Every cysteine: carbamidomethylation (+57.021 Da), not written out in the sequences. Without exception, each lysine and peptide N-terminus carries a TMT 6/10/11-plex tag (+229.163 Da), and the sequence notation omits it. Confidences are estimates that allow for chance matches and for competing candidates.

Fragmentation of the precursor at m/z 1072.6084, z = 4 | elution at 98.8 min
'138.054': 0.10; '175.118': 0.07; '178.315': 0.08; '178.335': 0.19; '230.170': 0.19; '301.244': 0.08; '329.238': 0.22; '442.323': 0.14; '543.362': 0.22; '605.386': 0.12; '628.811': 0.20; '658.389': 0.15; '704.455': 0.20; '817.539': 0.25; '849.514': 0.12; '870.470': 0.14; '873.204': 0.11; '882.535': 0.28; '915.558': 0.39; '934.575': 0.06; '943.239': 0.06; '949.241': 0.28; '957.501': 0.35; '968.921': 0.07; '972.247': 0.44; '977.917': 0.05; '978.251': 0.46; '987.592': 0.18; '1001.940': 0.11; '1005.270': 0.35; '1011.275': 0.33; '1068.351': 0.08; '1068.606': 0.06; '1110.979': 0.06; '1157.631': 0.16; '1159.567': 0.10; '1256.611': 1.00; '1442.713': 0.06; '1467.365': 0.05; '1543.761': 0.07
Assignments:
175.118 y1
230.170 cleaved tag
301.244 a1
329.238 b1
442.323 b2
543.362 y5
605.386 b3
628.811 y12++
658.389 y6
704.455 b4
817.539 b5
849.514 b17+++
870.470 y8
882.535 b18+++
915.558 b19+++
949.241 b20+++
957.501 y9
978.251 b21+++
987.592 b13++
1011.275 b22+++
1068.351 prec-NH3++++
1068.606 prec-NH3++++ iso1
1110.979 b25+++
1157.631 y21++
1159.567 y11
1256.611 y12
1442.713 y14
1543.761 y15
Proposed peptide: VIYVLPMLTIKEDKGTGVVTSVPSDSPDDIAALR
Confidence: almost certain, 99%
Also possible: n/a
Elemental formula: C184[13C]12H327N42[15N]3O58S; Theoretical neutral mass: 4286.4056 Da; Protein: Leucine--tRNA ligase, cytoplasmic (LARS1, Q9P2J5); Protein positions: 371-404; Organism: Homo sapiens; Neutral mass: 4286.404 Da; Residues whose order the peaks leave open: P6-D13, K14-G17, S24-D25, P27-D28, I30-L33

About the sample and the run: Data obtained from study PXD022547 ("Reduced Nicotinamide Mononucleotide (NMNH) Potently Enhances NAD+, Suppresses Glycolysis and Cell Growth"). The sample is from Homo sapiens. Experimental condition: material: cultured cells. Protease for the digest: trypsin. Acquisition details: instrument Orbitrap Fusion Lumos, fragmentation HCD.